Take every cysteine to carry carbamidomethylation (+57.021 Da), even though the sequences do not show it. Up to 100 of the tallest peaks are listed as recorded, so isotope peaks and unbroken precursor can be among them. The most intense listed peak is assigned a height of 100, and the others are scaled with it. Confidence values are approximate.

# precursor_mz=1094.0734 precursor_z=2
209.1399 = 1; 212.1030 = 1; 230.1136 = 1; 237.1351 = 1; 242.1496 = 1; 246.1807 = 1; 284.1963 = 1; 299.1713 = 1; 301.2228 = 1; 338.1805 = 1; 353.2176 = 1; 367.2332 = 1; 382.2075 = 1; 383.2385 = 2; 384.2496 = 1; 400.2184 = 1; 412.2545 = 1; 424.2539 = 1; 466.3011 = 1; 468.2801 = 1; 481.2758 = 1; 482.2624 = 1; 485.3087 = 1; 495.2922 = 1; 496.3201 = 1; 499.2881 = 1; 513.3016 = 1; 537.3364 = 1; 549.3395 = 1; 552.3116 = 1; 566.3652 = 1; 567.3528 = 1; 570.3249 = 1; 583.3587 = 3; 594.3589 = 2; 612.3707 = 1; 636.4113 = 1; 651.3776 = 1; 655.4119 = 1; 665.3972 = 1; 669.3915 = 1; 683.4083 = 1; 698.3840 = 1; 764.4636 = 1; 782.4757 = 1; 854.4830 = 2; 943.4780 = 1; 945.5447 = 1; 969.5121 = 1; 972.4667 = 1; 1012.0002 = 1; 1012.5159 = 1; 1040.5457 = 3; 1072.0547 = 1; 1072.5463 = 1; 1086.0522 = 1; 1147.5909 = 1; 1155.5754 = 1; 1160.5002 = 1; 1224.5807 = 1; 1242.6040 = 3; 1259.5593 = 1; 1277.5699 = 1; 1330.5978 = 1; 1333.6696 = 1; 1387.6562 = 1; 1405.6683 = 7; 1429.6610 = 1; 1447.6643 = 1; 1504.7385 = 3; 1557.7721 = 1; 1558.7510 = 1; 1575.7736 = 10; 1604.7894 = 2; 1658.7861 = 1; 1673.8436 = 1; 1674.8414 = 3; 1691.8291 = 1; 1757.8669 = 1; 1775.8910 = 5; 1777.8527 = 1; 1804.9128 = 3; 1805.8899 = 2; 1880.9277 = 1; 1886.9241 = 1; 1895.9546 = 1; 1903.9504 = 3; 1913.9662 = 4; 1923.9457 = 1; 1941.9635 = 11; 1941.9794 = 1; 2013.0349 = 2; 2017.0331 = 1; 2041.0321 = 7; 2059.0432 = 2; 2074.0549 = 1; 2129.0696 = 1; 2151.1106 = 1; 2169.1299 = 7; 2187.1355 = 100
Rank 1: LGIQTVAVYSDADRDSLHVK
Estimated probability: 99%
Runners-up: none close
PTMs: none
Molecular formula: C95H155N27O32
Calculated monoisotopic mass: 2186.1331 Da
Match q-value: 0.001
Observed mass: 2186.132 Da
Fragment ions:
internal HV-CO	209.1399
internal QT-H2O	212.1030
internal QT	230.1136
internal HV	237.1351
internal IQ	242.1496
y2+	246.1807
b3+	284.1963
internal GIQ	299.1713
internal SLH	338.1805
y3+	383.2385
internal GIQT	400.2184
b4+	412.2545
a5+	485.3087
b5-H2O+	495.2922
y4+	496.3201
b5+	513.3016
y5+	583.3587
b6-H2O+	594.3589
b6+	612.3707
a7+	655.4119
b7-H2O+	665.3972
b7+	683.4083
y6+	698.3840
b8-H2O+	764.4636
b8+	782.4757
y7+	854.4830
y17-H2O++	943.4780
b9+	945.5447
y8+	969.5121
b19-NH3++	1012.5159
y9+	1040.5457
b11+	1147.5909
y10+	1155.5754
y11+	1242.6040
b13+	1333.6696
y12-H2O+	1387.6562
y12+	1405.6683
y13+	1504.7385
y14-H2O+	1557.7721
y14-NH3+	1558.7510
y14+	1575.7736
b15+	1604.7894
y15+	1674.8414
b16+	1691.8291
y16-H2O+	1757.8669
y16+	1775.8910
b17+	1804.9128
y17-NH3+	1886.9241
y17+	1903.9504
a18+	1913.9662
b18-H2O+	1923.9457
b18+	1941.9635
a19+	2013.0349
y18+	2017.0331
b19+	2041.0321
y19+	2074.0549
precursor+	2187.1355

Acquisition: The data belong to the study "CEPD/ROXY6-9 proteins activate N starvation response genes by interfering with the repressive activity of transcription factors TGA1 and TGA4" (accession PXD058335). The sample was prepared from Arabidopsis thaliana. Sample details: strain: Col-0; material: root; treatment: biotin 150 µM, 1 h; extract: streptavidin pull-down of biotinylated proteins. The digest was prepared with trypsin. MS instrument: Q Exactive HF. Processing: isotope clusters collapsed and converted to charge 1; other peaks left as measured.